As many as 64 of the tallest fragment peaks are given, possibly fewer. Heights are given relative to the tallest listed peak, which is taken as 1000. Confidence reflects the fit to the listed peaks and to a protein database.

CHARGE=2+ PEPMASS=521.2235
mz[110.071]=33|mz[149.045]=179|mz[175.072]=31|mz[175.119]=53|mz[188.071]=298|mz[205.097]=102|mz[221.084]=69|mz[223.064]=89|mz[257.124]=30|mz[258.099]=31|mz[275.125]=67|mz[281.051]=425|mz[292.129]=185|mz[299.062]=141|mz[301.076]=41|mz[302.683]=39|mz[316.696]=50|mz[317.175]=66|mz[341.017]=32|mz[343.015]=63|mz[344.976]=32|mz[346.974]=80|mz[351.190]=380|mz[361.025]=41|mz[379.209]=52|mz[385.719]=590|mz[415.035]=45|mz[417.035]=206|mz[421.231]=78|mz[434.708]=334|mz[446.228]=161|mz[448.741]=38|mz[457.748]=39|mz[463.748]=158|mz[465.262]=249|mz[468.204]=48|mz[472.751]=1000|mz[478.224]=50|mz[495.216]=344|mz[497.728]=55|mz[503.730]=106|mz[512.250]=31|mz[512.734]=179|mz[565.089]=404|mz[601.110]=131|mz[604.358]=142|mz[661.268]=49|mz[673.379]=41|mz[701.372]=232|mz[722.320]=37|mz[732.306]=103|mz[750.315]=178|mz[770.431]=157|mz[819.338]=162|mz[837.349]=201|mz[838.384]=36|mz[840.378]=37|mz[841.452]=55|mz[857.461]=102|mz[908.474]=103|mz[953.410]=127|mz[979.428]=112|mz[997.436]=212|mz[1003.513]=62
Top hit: HHTTDSASW (high, 90%)
Calculated monoisotopic mass: 1040.4312 Da
Error: +1.2 ppm
Explained intensity: 12%
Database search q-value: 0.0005
Source protein: DNA polymerase zeta catalytic subunit (REV3L, O60673)
Protein's organism: Homo sapiens
Residues whose order the peaks leave open: T3-A7
Matched peaks:
mz[110.071]=33 [imm. H]|mz[149.045]=179 [?]|mz[175.072]=31 [?]|mz[175.119]=53 [?]|mz[188.071]=298 [?]|mz[205.097]=102 [y1]|mz[221.084]=69 [?]|mz[223.064]=89 [?]|mz[257.124]=30 [?]|mz[258.099]=31 [?]|mz[275.125]=67 [b2]|mz[281.051]=425 [?]|mz[292.129]=185 [y2]|mz[299.062]=141 [?]|mz[301.076]=41 [?]|mz[302.683]=39 [?]|mz[316.696]=50 [?]|mz[317.175]=66 [?]|mz[341.017]=32 [?]|mz[343.015]=63 [?]|mz[344.976]=32 [?]|mz[346.974]=80 [?]|mz[351.190]=380 [?]|mz[361.025]=41 [?]|mz[379.209]=52 [?]|mz[385.719]=590 [?]|mz[415.035]=45 [?]|mz[417.035]=206 [?]|mz[421.231]=78 [?]|mz[434.708]=334 [?]|mz[446.228]=161 [?]|mz[448.741]=38 [?]|mz[457.748]=39 [?]|mz[463.748]=158 [?]|mz[465.262]=249 [?]|mz[468.204]=48 [?]|mz[472.751]=1000 [?]|mz[478.224]=50 [?]|mz[495.216]=344 [?]|mz[497.728]=55 [?]|mz[503.730]=106 [?]|mz[512.250]=31 [?]|mz[512.734]=179 [?]|mz[565.089]=404 [?]|mz[601.110]=131 [?]|mz[604.358]=142 [?]|mz[661.268]=49 [b6-H2O]|mz[673.379]=41 [?]|mz[701.372]=232 [?]|mz[722.320]=37 [a7]|mz[732.306]=103 [b7-H2O]|mz[750.315]=178 [b7]|mz[770.431]=157 [?]|mz[819.338]=162 [b8-H2O]|mz[837.349]=201 [b8]|mz[838.384]=36 [?]|mz[840.378]=37 [?]|mz[841.452]=55 [?]|mz[857.461]=102 [?]|mz[908.474]=103 [?]|mz[953.410]=127 [?]|mz[979.428]=112 [?]|mz[997.436]=212 [?]|mz[1003.513]=62 [?]

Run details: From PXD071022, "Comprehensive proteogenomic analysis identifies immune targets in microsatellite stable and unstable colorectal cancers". Sample from Homo sapiens. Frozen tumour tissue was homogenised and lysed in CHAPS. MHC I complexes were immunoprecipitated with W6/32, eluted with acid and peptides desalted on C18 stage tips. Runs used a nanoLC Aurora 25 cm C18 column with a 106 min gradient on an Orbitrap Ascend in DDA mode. The sample: material: primary tumor tissue (colon); clinical group: colorectal adenocarcinoma; extract: HLA class I peptides (W6/32 immunoprecipitation). No enzymatic digestion preceded the measurement of these peptides. These spectra were measured on Orbitrap Ascend.